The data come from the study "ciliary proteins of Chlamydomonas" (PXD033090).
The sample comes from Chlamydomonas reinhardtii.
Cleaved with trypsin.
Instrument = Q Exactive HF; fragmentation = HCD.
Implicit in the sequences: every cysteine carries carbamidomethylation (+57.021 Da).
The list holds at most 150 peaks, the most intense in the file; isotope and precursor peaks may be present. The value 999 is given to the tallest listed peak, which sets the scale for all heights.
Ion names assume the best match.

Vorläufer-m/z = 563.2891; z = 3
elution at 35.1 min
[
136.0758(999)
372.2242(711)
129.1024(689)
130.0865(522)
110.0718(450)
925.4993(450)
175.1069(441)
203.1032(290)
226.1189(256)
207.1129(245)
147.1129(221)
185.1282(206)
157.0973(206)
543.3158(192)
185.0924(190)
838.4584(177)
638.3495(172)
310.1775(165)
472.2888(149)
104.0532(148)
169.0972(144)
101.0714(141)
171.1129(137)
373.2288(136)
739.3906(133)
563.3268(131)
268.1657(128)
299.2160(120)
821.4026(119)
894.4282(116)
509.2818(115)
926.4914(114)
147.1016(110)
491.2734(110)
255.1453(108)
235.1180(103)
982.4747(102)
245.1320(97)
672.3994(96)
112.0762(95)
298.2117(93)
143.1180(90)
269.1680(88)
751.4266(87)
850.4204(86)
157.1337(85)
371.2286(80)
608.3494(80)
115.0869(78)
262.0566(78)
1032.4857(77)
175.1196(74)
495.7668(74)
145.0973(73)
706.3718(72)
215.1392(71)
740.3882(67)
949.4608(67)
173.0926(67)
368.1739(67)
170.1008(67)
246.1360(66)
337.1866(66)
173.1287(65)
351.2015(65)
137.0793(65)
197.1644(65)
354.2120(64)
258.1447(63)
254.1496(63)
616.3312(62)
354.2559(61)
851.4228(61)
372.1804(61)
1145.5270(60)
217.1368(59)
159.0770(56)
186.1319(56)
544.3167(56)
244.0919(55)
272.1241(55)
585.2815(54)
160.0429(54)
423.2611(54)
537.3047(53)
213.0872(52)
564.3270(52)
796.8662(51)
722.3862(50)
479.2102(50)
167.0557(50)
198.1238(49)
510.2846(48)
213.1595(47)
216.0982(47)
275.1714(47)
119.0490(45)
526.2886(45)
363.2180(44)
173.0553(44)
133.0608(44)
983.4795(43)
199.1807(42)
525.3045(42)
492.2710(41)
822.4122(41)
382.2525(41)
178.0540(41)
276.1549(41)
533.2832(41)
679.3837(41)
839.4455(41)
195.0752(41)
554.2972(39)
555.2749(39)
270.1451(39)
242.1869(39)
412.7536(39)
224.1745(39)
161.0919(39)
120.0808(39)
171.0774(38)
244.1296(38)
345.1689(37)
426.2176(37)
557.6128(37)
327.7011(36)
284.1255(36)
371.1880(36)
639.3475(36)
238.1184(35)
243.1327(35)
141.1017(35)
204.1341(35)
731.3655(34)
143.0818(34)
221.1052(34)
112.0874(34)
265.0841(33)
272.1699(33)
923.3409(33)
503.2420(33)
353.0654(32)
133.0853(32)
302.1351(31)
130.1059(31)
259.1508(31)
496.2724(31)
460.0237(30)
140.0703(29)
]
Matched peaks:
immonium Q	101.0714
immonium M	104.0532
immonium H	110.0718
y1-H2O	129.1024
y1-NH3	130.0865
y1-H2O 13C	130.1059
immonium Y	136.0758
immonium Y 13C	137.0793
y1	147.1129
b2-H2O	224.1745
b2	242.1869
y4^2+	255.1453
y2-NH3	258.1447
y2	275.1714
int(ETA-H2O)	284.1255
int(ETA)	302.1351
y3-H2O	354.2120
int(MVH)	368.1739
b3	371.2286
y3	372.2242
y3 13C	373.2288
y4-H2O	491.2734
y4	509.2818
y4 13C	510.2846
b5-H2O	525.3045
b5-NH3	526.2886
b5	543.3158
b5 13C	544.3167
prec-NH3^3+	557.6128
y5	608.3494
b6	706.3718
y6	739.3906
y6 13C	740.3882
b7	821.4026
b7 13C	822.4122
y7-NH3	850.4204
y7-NH3 13C	851.4228
b8	949.4608
y8	982.4747
y8 13C	983.4795
y9	1145.5270
Rank 1: KLETAYDQMVHPQK
Confidence: 99%
Mods: none
Chemical formula: C74H118N20O23S
Calculated monoisotopic mass: 1686.8399 Da
Precursor mass error: +3.3 ppm
Matched intensity: 42%
Bond coverage: 11 of 13
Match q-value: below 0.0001
Order not shown by the fragments: K1-L2, T4-A5